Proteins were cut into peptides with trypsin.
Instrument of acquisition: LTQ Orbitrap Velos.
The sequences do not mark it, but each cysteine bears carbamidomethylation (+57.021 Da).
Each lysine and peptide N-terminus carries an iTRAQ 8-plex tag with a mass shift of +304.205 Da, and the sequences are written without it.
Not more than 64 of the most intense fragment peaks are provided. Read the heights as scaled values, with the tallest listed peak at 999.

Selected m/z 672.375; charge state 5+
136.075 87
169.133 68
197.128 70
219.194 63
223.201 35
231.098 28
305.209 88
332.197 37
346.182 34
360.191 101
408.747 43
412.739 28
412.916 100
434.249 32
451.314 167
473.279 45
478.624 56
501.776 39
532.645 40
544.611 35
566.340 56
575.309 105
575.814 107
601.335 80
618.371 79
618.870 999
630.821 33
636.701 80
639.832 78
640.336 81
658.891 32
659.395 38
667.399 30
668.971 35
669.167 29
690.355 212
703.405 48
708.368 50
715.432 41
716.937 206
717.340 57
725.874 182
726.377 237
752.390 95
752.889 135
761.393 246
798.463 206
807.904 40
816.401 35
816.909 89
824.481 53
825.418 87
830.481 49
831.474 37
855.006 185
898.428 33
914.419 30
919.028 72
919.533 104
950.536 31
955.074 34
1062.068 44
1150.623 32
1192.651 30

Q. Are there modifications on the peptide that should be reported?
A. Modifications to report: none.

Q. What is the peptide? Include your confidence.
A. EEQLKPVYLQAATEFADLHDK
Certainty: confident
Also possible: nothing close

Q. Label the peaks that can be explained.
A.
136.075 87 imm Y
169.133 68 internal PV-CO
197.128 70 internal PV
219.194 63 unassigned
223.201 35 unassigned
231.098 28 internal TE
305.209 88 whole tag
332.197 37 unassigned
346.182 34 unassigned
360.191 101 internal PVY
408.747 43 y4²⁺
412.739 28 unassigned
412.916 100 unassigned
434.249 32 b1
451.314 167 y1
473.279 45 unassigned
478.624 56 unassigned
501.776 39 y6²⁺
532.645 40 unassigned
544.611 35 unassigned
566.340 56 y2
575.309 105 y7²⁺
575.814 107 y7²⁺ iso1
601.335 80 internal PVYLQ
618.371 79 unassigned
618.870 999 b5²⁺
630.821 33 y8-H2O²⁺
636.701 80 unassigned
639.832 78 y8²⁺
640.336 81 y8²⁺ iso1
658.891 32 b6-NH3²⁺
659.395 38 b6-NH3²⁺ iso1
667.399 30 b6²⁺
668.971 35 parent-NH3⁵⁺
669.167 29 parent-NH3⁵⁺ iso1
690.355 212 y9²⁺
703.405 48 y3
708.368 50 unassigned
715.432 41 unassigned
716.937 206 b7²⁺
717.340 57 unassigned
725.874 182 y10²⁺
726.377 237 y10²⁺ iso1
752.390 95 y11-H2O²⁺
752.889 135 y11-NH3²⁺
761.393 246 y11²⁺
798.463 206 b8²⁺
807.904 40 unassigned
816.401 35 y12-H2O²⁺
816.909 89 y12-NH3²⁺
824.481 53 unassigned
825.418 87 y12²⁺
830.481 49 unassigned
831.474 37 unassigned
855.006 185 b9²⁺
898.428 33 unassigned
914.419 30 unassigned
919.028 72 b10²⁺
919.533 104 b10²⁺ iso1
950.536 31 unassigned
955.074 34 unassigned
1062.068 44 unassigned
1150.623 32 unassigned
1192.651 30 unassigned